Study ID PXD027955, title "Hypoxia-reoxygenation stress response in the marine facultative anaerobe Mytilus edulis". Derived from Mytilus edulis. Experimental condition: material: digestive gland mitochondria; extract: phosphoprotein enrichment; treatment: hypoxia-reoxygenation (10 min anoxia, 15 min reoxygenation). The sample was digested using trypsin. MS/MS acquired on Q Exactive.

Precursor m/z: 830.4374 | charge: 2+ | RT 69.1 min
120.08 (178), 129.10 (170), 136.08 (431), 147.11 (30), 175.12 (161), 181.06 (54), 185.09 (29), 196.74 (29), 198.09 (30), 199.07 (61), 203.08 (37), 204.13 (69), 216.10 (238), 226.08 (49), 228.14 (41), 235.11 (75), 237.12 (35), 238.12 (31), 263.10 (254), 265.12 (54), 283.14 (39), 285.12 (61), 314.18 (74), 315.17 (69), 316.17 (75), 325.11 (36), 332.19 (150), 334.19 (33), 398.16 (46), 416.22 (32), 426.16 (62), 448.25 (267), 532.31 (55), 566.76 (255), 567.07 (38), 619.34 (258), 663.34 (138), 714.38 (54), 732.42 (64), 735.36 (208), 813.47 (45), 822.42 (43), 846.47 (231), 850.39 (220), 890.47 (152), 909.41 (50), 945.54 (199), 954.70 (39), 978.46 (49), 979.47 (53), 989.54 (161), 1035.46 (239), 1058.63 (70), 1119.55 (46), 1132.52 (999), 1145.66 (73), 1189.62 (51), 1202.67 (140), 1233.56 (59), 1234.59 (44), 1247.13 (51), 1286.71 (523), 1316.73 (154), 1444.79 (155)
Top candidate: SQQNGSIVNISSIQGK
Match probability: 0.99
Also possible: -
Modifications: none; Formula: C68H118N22O26; Monoisotopic mass: 1658.8588 Da; Precursor error: +0.9 ppm; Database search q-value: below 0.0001; From protein: DHRS7B (MEDL_14234, A0A8S3R352); Taxon: Mytilus edulis; Neutral mass: 1658.860 Da; Residues whose order the peaks leave open: S1-Q2, S12-I13
What each peak is:
y1 +K 147.11
y2 +G 204.13
y3 +Q 332.19
y5 +SI 532.31
y6 +S 619.34
y7 +I 732.42
y8 +N 846.47
y9 +V 945.54
y10 +I 1058.63
y11 +S 1145.66
y12 +G 1202.67
y13 +N 1316.73
y14 +Q 1444.79
b2 +SQ 216.10
y1-18 129.10
y3-18 314.18
y3-17 315.17
y14-17^2 714.38
b2-18 198.09
b2-17 199.07
int. SSIQ 416.22
Likely also present: FDYTPGQDTADSVSR (2+, m/z 829.87): y1 175.12, b2 263.10, b3 426.16, y4 448.25, y7 735.36, y8 850.39, y11 1132.52